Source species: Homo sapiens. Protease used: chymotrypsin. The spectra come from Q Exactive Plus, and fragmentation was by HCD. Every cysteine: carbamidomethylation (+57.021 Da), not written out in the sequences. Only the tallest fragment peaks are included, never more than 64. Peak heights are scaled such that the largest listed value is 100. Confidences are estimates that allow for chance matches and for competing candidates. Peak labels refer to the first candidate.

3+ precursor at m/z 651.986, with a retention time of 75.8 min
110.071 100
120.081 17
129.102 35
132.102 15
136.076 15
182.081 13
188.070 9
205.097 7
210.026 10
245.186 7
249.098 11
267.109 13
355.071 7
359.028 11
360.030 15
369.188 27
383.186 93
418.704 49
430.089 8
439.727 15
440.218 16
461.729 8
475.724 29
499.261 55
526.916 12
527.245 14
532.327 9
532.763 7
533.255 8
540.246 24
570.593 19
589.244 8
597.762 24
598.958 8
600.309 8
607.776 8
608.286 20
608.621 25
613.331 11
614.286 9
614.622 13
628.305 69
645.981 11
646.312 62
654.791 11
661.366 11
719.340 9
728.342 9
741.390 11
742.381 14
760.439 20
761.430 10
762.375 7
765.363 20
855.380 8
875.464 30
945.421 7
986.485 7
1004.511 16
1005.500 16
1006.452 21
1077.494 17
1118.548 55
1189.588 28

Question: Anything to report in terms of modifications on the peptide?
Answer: No, there is none to report.

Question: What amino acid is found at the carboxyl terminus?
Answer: Leucine or isoleucine (L/I).

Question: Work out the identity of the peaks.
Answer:
  110.071 imm(H)
  132.102 y1
  245.186 y2
  249.098 int(EH-18)
  267.109 int(EH)
  383.186 b6^2
  418.704 b7^2
  475.724 b8^2
  499.261 b4
  532.327 y4
  540.246 b9^2
  589.244 b10-17^2
  597.762 b10^2
  600.309 a5
  628.305 b5
  645.981 parent-18^3
  646.312 parent-17^3
  661.366 y5
  719.340 y12-18^2
  728.342 y12^2
  760.439 y6
  765.363 b6
  855.380 b14^2
  875.464 y7
  1004.511 y8
  1118.548 y9
  1189.588 y10

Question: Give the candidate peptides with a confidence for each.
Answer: RNIDEHANEDVERMLL
Confidence: very strong

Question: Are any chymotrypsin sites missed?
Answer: Uncut after L15; total 1.

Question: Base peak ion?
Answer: The annotation at m/z 110.071 is imm(H), which stands for the immonium ion of histidine.

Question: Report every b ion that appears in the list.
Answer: b4, b5, b6, b7, b8, b9, b10 and b14.

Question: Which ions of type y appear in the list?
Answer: y1, y2, y4, y5, y6, y7, y8, y9, y10 and y12.